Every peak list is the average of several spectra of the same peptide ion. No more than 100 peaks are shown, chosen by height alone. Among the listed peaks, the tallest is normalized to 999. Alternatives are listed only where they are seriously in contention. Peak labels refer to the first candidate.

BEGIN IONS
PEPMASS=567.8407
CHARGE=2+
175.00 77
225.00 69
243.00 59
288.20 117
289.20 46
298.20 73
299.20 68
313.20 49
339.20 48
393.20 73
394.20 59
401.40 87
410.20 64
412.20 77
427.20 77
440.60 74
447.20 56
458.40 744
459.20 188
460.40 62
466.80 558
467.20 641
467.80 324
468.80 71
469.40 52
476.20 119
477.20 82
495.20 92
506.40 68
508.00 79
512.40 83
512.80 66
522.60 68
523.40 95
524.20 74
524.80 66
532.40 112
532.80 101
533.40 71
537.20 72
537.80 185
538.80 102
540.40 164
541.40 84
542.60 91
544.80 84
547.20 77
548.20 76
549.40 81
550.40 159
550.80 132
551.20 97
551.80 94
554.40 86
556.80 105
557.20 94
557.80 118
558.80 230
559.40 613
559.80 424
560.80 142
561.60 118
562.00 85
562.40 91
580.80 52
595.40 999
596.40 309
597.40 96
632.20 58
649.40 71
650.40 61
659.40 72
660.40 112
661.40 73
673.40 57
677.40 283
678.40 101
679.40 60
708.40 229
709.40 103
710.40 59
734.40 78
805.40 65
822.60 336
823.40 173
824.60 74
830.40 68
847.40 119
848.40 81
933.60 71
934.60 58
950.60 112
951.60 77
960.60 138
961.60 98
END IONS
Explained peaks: 175.00 y1+ | 288.20 y2+ | 401.40 y3+ | 458.40 y4+ | 595.40 y5+ | 708.40 y6+ | 822.60 y7+ | 950.60 y8+ | 532.40 y9++ | 313.20 b3+ | 427.20 b4+ | 540.40 b5+ | 677.40 b6+ | 734.40 b7+ | 847.40 b8+ | 960.60 b9+ | 805.40 y7-NH3+ | 933.60 y8-NH3+ | 410.20 b4-NH3+ | 523.40 b5-NH3+ | 659.40 b6-H2O+ | 660.40 b6-NH3+ | 830.40 b8-NH3+ | 558.80 prec-H2O++ | 559.80 prec-NH3++ | 459.20 y4+ isotope | 596.40 y5+ isotope | 678.40 b6+ isotope | 709.40 y6+ isotope | 823.40 y7+ isotope | 848.40 b8+ isotope | 951.60 y8+ isotope | 961.60 b9+ isotope
Interpretation: ALQNLHGLLR (confidence 0.99)
Modifications: none
Molecular formula: C50H87N17O13
Calculated mass: 1133.6669 Da
Cleavages seen: 9 of 9

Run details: The analysed material came from Danio rerio. Peptides were fragmented with CID. Expect fragment mass errors of up to 0.5 m/z.